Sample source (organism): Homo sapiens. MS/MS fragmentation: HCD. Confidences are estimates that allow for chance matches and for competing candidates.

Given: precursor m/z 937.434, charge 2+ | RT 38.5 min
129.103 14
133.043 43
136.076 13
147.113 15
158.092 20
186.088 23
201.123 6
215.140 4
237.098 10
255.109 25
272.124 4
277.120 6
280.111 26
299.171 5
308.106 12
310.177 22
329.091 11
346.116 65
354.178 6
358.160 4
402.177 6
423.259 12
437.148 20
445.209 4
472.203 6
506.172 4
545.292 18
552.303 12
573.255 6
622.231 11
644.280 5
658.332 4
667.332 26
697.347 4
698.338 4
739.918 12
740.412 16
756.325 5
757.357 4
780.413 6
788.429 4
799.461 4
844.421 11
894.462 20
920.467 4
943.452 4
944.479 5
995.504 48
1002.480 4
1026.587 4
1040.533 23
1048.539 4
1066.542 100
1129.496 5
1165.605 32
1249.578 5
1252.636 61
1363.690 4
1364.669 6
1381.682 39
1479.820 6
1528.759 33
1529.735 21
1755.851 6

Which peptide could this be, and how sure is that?
NAC[Carbamidomethyl]FESVATNIDEIYK (prob. 99%)

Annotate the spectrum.
1066.542 y9, 346.116 b3, 1252.636 y11, 995.504 y8, 133.043 immonium C(cam), 1381.682 y12, 1528.759 y13, 1165.605 y10, 667.332 y5, 280.111 int(C[Carbamidomethyl]F-CO), 186.088 b2, 310.177 y2, 894.462 y7, 158.092 a2, 437.148 int(C[Carbamidomethyl]FE), 147.113 y1, 129.103 y1-H2O, 136.076 immonium Y, 423.259 y3, 552.303 y4, 308.106 int(C[Carbamidomethyl]F), 622.231 b5, 329.091 b3-NH3, 1364.669 y12-NH3, 780.413 y6, 472.203 int(NIDE), 277.120 int(FE), 1048.539 y9-H2O, 1363.690 y12-H2O, 358.160 int(IDE)